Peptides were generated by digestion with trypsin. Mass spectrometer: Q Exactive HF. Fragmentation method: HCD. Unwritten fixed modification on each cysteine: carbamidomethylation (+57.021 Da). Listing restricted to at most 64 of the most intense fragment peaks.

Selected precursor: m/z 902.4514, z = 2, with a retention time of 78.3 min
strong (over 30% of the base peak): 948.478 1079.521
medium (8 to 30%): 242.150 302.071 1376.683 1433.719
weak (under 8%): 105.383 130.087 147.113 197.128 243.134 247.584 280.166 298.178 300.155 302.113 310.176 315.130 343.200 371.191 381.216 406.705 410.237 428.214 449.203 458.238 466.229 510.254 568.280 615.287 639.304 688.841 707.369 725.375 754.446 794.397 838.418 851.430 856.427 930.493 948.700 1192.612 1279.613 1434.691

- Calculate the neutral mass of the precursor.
  Mass (neutral) 1802.888 Da, computed as (m/z − 1.00728) × 2.

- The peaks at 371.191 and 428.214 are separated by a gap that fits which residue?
  Here the gap is 57.023, a match for glycine (G) with its residue mass of 57.021.

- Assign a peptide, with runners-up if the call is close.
  GALEGPSLMPGGQVEAYK (99%)

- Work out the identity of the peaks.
  130.087 y1-NH3+, 147.113 y1+, 242.150 b3+, 243.134 int LE, 280.166 int PSL-H2O, 298.178 int PSL, 300.155 int LEG, 310.176 y2+, 343.200 a4+, 371.191 b4+, 381.216 y3+, 428.214 b5+, 466.229 y9-NH3++, 510.254 y4+, 688.841 y13++, 707.369 b8-H2O+, 725.375 b8+, 794.397 y7+, 838.418 y16++, 851.430 y8+, 856.427 b9+, 948.478 y9+, 1079.521 y10+, 1192.612 y11+, 1279.613 y12+, 1376.683 y13+, 1433.719 y14+

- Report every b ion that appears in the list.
  b3, b4, b5, b8 and b9.

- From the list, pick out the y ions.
  y1, y2, y3, y4, y7, y8, y9, y10, y11, y12, y13, y14 and y16.

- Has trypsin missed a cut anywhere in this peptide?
  Count: 0.